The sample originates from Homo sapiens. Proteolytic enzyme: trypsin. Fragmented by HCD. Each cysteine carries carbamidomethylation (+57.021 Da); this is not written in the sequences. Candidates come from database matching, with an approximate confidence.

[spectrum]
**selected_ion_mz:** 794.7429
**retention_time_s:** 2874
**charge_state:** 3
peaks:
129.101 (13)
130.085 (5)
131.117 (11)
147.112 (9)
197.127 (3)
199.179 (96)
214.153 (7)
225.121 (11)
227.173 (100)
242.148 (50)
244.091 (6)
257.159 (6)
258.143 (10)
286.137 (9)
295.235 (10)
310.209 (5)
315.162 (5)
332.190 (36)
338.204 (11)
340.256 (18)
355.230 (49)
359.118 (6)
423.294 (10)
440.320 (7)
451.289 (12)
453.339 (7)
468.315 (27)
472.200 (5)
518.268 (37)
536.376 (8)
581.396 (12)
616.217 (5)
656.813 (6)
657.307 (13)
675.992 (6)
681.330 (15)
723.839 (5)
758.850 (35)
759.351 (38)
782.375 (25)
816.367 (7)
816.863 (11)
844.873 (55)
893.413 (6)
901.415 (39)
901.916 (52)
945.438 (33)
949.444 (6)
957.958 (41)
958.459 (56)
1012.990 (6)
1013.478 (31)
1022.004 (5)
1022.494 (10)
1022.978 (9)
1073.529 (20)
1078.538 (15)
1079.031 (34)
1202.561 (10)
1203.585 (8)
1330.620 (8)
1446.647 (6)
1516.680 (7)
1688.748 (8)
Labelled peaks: y1-H2O at 129.101; y1-NH3 at 130.085; y1 at 147.112; a2 at 199.179; internal-LQ-CO at 214.153; b2 at 227.173; internal-LQ at 242.148; internal-DQ at 244.091; y2-H2O at 257.159; y2-NH3 at 258.143; internal-LGD at 286.137; y3-NH3 at 315.162; y3 at 332.190; b3 at 340.256; internal-LLQ at 355.230; internal-GDAD at 359.118; a4 at 440.320; b4-NH3 at 451.289; b4 at 468.315; y4 at 518.268; b5 at 581.396; y10-H2O^2 at 656.813; y10-NH3^2 at 657.307; y5 at 681.330; y12^2 at 758.850; y12^2 iso1 at 759.351; y6 at 782.375; y13^2 at 816.367; y13^2 iso1 at 816.863; y14^2 at 844.873; y15^2 at 901.415; y15^2 iso1 at 901.916; y7 at 945.438; y16-NH3^2 at 949.444; y16^2 at 957.958; y16^2 iso1 at 958.459; y17-H2O^2 at 1012.990; y17-NH3^2 at 1013.478; y8 at 1073.529; y10 at 1330.620; y12 at 1516.680; y14 at 1688.748
Shortlist:
  ILLQLLGDADQEKYTYWGQK - 99%
Monoisotopic mass: 2381.2267 Da
Precursor mass error: -8.3 ppm
Matched intensity: 84%
Backbone bonds with an ion: 15 of 19
Source protein: Testis-expressed protein 13A (TEX13A, Q9BXU3)
Protein's organism: Homo sapiens
Precursor neutral mass: 2381.207 Da